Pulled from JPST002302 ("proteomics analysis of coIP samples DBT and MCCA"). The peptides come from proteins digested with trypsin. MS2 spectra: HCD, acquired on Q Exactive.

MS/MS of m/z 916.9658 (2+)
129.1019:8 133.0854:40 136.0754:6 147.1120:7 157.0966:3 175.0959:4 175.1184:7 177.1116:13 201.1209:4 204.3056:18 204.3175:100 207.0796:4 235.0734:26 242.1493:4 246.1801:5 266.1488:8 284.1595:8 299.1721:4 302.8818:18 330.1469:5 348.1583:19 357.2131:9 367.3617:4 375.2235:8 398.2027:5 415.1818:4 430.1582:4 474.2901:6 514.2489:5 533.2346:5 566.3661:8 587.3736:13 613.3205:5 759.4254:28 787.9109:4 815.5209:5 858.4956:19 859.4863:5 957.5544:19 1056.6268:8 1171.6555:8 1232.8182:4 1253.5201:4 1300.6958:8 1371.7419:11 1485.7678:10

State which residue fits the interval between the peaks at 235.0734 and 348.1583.
For a gap of 113.0849, the match is leucine or isoleucine (L/I), with residue mass 113.0841.

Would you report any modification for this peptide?
Yep: oxidation on M1.

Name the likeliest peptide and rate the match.
* M[Oxidation]SINAEDVVVGDLVEVK (confidence 99%)

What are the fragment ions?
147.1120,y1+
246.1801,y2+
375.2235,y3+
474.2901,y4+
587.3736,y5+
759.4254,y7+
858.4956,y8+
957.5544,y9+
1056.6268,y10+
1171.6555,y11+
1300.6958,y12+
1371.7419,y13+
1485.7678,y14+
235.0734,b2+
348.1583,b3+
533.2346,b5+
129.1019,y1-H2O+
357.2131,y3-H2O+
284.1595,b3-CH4SO+
330.1469,b3-H2O+
398.2027,b4-CH4SO+
207.0796,a2+
157.0966,internal VG
201.1209,internal SI
299.1721,internal INA
415.1818,internal AEDV
430.1582,internal NAED

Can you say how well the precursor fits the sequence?
Calculated m/z: 916.9691; error: -3.6 ppm.